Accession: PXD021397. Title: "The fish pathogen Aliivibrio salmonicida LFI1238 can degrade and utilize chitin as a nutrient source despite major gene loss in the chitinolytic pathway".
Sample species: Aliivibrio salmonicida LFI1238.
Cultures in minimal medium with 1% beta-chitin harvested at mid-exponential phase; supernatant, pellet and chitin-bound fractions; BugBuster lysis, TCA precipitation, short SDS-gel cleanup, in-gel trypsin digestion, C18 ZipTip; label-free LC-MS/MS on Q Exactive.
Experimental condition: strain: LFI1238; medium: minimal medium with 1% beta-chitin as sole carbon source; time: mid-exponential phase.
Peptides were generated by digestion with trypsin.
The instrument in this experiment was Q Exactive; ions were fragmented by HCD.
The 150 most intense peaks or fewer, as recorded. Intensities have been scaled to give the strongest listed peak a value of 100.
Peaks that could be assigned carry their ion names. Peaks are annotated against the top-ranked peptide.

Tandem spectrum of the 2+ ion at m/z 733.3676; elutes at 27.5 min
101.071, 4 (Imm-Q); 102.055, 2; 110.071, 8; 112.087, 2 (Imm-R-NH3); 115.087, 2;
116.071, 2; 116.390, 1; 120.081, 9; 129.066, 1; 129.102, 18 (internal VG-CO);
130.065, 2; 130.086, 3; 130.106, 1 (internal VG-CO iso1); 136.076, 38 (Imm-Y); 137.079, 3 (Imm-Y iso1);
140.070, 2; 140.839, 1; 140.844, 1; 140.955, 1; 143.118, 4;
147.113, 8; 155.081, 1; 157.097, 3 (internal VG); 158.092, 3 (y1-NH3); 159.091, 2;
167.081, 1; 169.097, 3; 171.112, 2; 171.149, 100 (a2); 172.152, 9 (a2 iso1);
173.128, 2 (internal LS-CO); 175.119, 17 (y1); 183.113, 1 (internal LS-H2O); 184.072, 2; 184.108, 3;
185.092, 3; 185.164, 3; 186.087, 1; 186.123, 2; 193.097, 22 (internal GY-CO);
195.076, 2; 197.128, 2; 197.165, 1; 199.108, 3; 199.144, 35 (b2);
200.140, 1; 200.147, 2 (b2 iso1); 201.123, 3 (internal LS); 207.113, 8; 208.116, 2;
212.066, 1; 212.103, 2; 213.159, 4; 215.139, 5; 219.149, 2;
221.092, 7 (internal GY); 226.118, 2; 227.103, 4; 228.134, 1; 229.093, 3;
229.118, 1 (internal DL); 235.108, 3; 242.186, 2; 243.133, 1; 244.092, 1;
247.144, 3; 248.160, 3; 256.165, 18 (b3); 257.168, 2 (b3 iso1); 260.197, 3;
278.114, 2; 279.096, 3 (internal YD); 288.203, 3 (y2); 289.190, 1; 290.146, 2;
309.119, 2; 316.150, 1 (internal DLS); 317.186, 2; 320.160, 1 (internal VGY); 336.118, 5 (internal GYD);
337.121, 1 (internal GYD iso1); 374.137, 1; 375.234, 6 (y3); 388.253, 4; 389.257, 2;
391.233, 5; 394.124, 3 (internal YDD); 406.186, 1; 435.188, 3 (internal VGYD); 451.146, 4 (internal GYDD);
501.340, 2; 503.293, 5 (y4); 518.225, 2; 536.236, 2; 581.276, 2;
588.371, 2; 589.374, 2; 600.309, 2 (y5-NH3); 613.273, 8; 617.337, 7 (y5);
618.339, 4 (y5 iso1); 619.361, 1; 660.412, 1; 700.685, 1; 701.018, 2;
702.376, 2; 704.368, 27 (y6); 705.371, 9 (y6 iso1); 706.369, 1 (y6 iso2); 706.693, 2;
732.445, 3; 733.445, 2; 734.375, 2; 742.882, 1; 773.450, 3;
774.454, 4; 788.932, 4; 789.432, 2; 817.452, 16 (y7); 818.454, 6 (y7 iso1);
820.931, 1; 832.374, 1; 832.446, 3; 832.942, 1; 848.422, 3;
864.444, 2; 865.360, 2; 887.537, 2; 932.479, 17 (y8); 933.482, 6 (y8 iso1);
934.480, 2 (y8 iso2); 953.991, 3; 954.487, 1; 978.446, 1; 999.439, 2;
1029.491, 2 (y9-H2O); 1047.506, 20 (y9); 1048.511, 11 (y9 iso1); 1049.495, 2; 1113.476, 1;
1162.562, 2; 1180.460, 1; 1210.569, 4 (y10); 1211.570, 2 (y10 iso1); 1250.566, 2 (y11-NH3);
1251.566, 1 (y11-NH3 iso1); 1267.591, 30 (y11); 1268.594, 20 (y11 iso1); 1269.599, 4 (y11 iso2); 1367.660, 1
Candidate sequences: {"VVGYDDLSNQSLR": 0.99}
Modifications: none
Formula: C62H100N18O23
Calculated mass: 1464.7209 Da
Precursor error: -0.2 ppm
Cleavages seen: 11 of 12
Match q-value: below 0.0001
Protein's organism: Aliivibrio salmonicida
Stretches of unproven order: none
Further peaks fit a co-eluting peptide: AYNNNINASIGALK, 2+, precursor 731.88. Ions: 147.113 is y1, 235.108 is b2, 260.197 is y2, 388.253 is y4, 501.340 is y5, 588.371 is y6, 773.450 is y8